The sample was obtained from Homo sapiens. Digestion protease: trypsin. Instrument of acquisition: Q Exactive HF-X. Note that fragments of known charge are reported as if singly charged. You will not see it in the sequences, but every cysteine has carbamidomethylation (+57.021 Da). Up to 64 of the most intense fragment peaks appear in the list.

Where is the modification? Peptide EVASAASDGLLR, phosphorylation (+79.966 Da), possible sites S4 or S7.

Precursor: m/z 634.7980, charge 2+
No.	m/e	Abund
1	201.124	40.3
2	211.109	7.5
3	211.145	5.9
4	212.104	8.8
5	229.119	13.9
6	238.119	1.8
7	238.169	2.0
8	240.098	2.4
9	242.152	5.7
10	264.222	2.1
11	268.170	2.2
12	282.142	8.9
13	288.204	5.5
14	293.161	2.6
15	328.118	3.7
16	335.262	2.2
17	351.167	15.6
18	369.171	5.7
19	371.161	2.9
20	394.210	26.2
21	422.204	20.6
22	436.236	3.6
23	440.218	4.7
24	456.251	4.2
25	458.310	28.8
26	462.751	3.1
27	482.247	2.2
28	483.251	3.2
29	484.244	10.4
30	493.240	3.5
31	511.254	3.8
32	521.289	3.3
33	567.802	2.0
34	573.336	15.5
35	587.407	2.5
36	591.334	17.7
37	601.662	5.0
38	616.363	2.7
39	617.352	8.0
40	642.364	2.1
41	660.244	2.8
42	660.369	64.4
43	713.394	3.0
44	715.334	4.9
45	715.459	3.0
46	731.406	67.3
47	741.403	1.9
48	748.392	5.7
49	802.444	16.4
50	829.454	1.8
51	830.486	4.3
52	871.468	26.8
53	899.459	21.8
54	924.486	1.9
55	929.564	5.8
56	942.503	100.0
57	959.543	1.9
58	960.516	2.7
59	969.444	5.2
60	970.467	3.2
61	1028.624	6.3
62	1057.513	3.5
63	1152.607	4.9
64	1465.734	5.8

S4 is the site: EVAS[Phospho]AASDGLLR. S4 fits y6 at 660.369, y7 at 731.406 and y8 at 802.444; the alternative, S7, fails to.

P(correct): 99%
Peak identities: y10-H3PO4 (942.503), y7 (731.406), y6 (660.369), a2 (201.124), y4 (458.310), y9-H3PO4 (871.468), y8 (802.444), y5 (573.336), b2 (229.119), b3-H2O (282.142), b2-H2O (211.109), y2 (288.204), y9 (969.444), b5-H3PO4 (440.218), b6-H3PO4 (511.254), y9-H3PO4^2+ (436.236), y11-H3PO4^2+ (521.289), y7-H2O (713.394), y6-H2O (642.364)